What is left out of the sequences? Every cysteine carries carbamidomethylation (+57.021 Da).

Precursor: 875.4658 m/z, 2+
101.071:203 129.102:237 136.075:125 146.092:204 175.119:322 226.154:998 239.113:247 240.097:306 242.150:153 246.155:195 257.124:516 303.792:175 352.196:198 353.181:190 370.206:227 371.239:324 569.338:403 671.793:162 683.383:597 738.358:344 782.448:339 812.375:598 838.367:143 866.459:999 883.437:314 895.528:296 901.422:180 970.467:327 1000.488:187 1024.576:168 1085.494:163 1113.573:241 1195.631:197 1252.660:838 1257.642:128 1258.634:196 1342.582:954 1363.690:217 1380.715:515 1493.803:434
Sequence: QQIQGGNEIVNPTPVR - 99%
Formula: C74H124N24O25 | Precursor mass error: +0.1 ppm | Backbone bonds with an ion: 11 of 15 | Order taken from the database: G6-N7, P12-T13, P14-V15
Peak labels:
175.119 y1 +R
371.239 y3 +PV
569.338 y5 +PT
683.383 y6 +N
782.448 y7 +V
895.528 y8 +I
1024.576 y9 +E
1195.631 y11 +GN
1252.660 y12 +G
1380.715 y13 +Q
1493.803 y14 +I
257.124 b2 +QQ
370.206 b3 +I
1363.690 y13-NH3
239.113 b2-H2O
240.097 b2-NH3
352.196 b3-H2O
353.181 b3-NH3
838.367 b8-NH3
101.071 a1
866.459 prec-H2O²⁺
242.150 internal QI

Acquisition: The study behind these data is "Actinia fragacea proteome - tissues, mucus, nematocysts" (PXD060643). Biological source: Actinia fragacea. Sample conditions: material: nematocysts; extract: SDT buffer protein extract, trypsin digest. The protein sample was treated with trypsin for digestion. The data come from Q Exactive HF.